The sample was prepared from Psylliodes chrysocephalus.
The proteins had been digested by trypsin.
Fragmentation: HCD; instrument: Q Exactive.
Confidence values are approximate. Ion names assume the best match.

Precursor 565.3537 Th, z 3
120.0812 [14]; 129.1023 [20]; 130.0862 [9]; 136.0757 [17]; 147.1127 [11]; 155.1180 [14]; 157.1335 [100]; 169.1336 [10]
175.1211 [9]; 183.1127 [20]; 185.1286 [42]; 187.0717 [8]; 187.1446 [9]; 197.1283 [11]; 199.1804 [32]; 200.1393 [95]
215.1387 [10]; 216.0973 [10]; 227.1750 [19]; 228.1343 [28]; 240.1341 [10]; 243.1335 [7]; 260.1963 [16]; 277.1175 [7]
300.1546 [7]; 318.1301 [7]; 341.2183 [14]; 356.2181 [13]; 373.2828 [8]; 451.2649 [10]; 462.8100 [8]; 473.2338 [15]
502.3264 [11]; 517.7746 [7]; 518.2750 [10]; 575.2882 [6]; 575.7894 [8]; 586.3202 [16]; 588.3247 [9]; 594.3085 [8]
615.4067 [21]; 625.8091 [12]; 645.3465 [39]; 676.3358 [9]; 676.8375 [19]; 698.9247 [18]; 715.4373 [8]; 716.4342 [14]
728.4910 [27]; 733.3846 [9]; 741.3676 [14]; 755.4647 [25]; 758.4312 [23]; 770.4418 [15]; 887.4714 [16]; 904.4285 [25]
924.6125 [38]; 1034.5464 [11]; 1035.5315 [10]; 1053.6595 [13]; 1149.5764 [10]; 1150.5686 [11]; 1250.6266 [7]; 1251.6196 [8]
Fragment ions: 147.1127 = y1 +K, 260.1963 = y2 +L, 373.2828 = y3 +I, 187.1446 = y3^2+, 502.3264 = y4 +E, 615.4067 = y5 +L, 728.4910 = y6 +I, 924.6125 = y8 +PV, 462.8100 = y8^2+, 1053.6595 = y9 +E, 698.9247 = y12^2+ +SQK, 755.4647 = y13^2+ +I, 185.1286 = b2 +AI, 770.4418 = b7, 129.1023 = y1-H2O, 130.0862 = y1-NH3, 157.1335 = a2, 356.2181 = int. ILE, 473.2338 = int. SQKE
Candidate sequences: {"AIISQKEPVILEILK": 0.99}
Calculated monoisotopic mass: 1693.0390 Da
Precursor mass error: +0.2 ppm
Intensity explained: 39%
Bond coverage: 10 of 14
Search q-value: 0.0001
Protein match: V-type proton ATPase subunit G (PSYICH_LOCUS2577, A0A9P0CMW5)
Residues: 88-102
Taxon: Psylliodes chrysocephalus
Residues whose order the peaks leave open: A1-I2, S4-K6, P8-V9
Probable co-eluting peptide: NLLTTDFEIGHYIR, charge 3, m/z 564.63; its peaks: 228.1343 = b2, 341.2183 = b3, 451.2649 = y3, 588.3247 = y4, 645.3465 = y5, 758.4312 = y6, 887.4714 = y7, 1034.5464 = y8, 1149.5764 = y9